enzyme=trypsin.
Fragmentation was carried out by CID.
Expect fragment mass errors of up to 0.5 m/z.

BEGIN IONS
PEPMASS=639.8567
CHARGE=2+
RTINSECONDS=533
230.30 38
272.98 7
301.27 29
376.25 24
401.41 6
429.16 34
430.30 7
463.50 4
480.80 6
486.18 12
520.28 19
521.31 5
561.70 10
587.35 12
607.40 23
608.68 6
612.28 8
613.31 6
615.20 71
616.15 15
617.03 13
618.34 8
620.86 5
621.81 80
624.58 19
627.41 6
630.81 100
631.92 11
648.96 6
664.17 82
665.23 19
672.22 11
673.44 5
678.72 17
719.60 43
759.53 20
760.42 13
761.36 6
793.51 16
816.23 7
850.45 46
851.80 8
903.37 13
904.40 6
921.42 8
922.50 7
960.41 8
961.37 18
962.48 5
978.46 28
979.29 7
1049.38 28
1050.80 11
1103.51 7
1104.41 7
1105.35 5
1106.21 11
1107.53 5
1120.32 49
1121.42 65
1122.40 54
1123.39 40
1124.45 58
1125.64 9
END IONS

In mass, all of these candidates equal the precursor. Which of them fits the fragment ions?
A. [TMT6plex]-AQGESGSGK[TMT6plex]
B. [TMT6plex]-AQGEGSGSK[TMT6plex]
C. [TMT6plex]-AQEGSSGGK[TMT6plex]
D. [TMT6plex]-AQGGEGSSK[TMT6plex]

Select B ([TMT6plex]-AQGEGSGSK[TMT6plex]).

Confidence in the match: very high
Identified fragments: 301.27 b1; 376.25 y1; 401.41 a2; 429.16 b2; 430.30 b2 M+1; 463.50 y2; 486.18 b3; 520.28 y3; 521.31 y3 M+1; 587.35 a4; 607.40 y4; 615.20 b4; 616.15 b4 M+1; 630.81 precursor-H2O 2+; 664.17 y5; 665.23 y5 M+1; 672.22 b5; 759.53 b6; 760.42 b6 M+1; 793.51 y6; 816.23 b7; 850.45 y7; 903.37 b8; 904.40 b8 M+1; 960.41 y8-H2O; 961.37 y8-NH3; 962.48 y8-NH3 M+1; 978.46 y8; 979.29 y8 M+1